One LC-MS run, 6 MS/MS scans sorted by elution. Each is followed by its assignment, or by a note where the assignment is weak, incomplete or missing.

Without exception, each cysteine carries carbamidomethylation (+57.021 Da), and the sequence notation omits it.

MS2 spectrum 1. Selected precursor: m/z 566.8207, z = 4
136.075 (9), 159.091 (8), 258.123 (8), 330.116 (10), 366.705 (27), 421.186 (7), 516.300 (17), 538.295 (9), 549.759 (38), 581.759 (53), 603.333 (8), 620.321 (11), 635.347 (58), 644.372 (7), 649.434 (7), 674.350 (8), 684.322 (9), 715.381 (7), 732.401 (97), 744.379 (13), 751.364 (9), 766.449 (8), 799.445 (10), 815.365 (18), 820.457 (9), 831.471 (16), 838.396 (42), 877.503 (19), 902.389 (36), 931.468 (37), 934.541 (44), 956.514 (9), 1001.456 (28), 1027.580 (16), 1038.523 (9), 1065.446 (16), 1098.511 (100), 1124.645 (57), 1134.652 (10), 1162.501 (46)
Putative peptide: LDVAGGEELKKPPVVPPLYSR (90%)
Share of listed intensity explained: 31%
Annotation: 732.401: y6, 635.347: y5, 1124.645: y10, 366.705: y6 2+, 831.471: y7, 1027.580: y9, 538.295: y4, 136.075: immonium Y, 715.381: y6-NH3

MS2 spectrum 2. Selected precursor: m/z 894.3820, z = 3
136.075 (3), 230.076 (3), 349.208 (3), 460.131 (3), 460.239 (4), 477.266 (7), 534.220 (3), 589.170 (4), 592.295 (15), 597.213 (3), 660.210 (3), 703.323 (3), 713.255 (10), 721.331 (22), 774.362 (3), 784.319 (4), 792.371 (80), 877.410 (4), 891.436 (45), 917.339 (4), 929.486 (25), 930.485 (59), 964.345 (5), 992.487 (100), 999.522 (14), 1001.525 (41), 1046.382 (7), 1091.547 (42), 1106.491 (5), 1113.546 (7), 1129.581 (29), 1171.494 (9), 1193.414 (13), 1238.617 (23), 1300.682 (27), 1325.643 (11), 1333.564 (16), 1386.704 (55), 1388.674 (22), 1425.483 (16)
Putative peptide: NDDDEAKEEM(ox)YSFVTVAEDQTTK (99%)
Share of listed intensity explained: 57%
Annotation: 992.487: y9, 792.371: y7, 891.436: y8, 1091.547: y10, 1238.617: y11, 721.331: y6, 1425.483: b12-H2O, 592.295: y5, 1193.414: b10, 1325.643: y12, 713.255: b12-H2O 2+, 477.266: y4, 1046.382: b9, 460.239: y4-NH3, 589.170: b5, 917.339: b8, 703.323: y6-H2O, 349.208: y3, 774.362: y7-H2O, 660.210: b6, 534.220: internal-KEEM(ox), 460.131: b4, 136.075: immonium Y, 597.213: b10 2+, 230.076: b2

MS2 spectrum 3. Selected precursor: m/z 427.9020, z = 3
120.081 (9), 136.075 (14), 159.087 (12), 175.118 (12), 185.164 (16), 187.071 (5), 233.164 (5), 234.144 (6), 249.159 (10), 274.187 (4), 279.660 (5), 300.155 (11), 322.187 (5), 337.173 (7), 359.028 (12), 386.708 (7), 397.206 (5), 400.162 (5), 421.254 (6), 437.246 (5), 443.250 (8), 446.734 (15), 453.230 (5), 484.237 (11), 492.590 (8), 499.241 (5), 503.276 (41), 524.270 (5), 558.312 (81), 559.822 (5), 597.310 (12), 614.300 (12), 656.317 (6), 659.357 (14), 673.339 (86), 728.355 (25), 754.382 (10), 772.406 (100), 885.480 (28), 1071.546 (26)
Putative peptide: YLLFLEDGRR (90%)
Share of listed intensity explained: 21%
Annotation: 503.276: y4, 728.355: y6-NH3, 446.734: y7 2+, 136.075: immonium Y, 614.300: y5-H2O, 175.118: y1, 249.159: a2, 120.081: immonium F, 559.822: y9 2+

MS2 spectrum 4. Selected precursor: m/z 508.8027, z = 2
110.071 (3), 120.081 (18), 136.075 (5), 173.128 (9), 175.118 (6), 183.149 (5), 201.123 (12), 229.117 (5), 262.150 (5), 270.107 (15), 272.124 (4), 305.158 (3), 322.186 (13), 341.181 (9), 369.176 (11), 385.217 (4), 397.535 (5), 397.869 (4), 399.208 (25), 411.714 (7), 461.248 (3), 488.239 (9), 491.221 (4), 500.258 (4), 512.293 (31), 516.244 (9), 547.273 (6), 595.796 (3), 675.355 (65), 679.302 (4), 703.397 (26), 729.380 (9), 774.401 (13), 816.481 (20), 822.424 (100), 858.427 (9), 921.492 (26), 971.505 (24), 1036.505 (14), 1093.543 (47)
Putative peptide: SLIDASLLGK (60%)
Annotation: 703.397: y7, 816.481: y8, 201.123: b2, 173.128: a2

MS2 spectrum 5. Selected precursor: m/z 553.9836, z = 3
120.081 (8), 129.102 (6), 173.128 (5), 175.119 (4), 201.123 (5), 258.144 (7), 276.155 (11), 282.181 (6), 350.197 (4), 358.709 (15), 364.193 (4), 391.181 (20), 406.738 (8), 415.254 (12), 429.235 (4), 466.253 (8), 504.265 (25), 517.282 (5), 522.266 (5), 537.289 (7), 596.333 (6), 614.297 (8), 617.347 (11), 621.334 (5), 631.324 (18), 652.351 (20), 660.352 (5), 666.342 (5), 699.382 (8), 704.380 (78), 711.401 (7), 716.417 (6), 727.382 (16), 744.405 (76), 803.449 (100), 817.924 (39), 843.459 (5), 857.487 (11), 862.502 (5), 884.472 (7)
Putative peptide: KKMENLIVSLIDEK (99%)
Share of listed intensity explained: 68%
Annotation: 803.449: y7, 704.380: y6, 744.405: b6, 504.265: y4, 391.181: y3, 631.324: b5, 727.382: b6-NH3, 857.487: b7, 276.155: y2, 617.347: y5, 614.297: b5-NH3, 258.144: y2-H2O, 129.102: b2 2+, 201.123: internal-SL, 173.128: internal-SL-CO, 517.282: b4, 429.235: internal-SLID, 364.193: b6-NH3 2+

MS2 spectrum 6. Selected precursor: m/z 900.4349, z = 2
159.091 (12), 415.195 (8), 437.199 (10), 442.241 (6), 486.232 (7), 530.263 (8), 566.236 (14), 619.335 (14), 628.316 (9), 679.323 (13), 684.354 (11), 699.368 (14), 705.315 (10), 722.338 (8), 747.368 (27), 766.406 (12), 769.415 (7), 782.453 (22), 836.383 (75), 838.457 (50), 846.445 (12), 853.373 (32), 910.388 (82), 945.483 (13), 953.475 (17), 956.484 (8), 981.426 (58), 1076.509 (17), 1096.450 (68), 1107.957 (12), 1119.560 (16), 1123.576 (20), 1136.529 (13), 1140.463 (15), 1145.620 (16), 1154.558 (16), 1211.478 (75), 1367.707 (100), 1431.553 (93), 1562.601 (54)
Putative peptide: DGPYPFGLDPIWHGTK (90%)
Share of listed intensity explained: 23%
Annotation: 1367.707: y12, 838.457: y7, 1123.576: y10, 953.475: y8, 1154.558: b11-H2O, 159.091: immonium W, 684.354: y12 2+, 628.316: y5, 415.195: internal-GPYP, 442.241: y4

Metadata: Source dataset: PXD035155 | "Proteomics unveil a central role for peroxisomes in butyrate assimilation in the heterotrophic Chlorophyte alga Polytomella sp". Taxon: Polytomella sp. SAG 198.80. The study asks which metabolic pathways let the non-photosynthetic green alga Polytomella sp. assimilate butyrate, a volatile fatty acid found in dark fermentation effluents. Cells were grown on acetate or butyrate at 1 gC/L, sampled in exponential phase and compared by label-free quantitative proteomics, with three biological replicates per carbon source. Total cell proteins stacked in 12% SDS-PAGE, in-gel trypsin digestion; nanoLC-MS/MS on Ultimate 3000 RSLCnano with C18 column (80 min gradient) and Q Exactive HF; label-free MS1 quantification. Sample details: strain: SAG 198.80; material: cells; medium: HBP medium with butyrate (1 gC/L); time: exponential growth phase. Proteins were digested with trypsin. The data come from Q Exactive HF.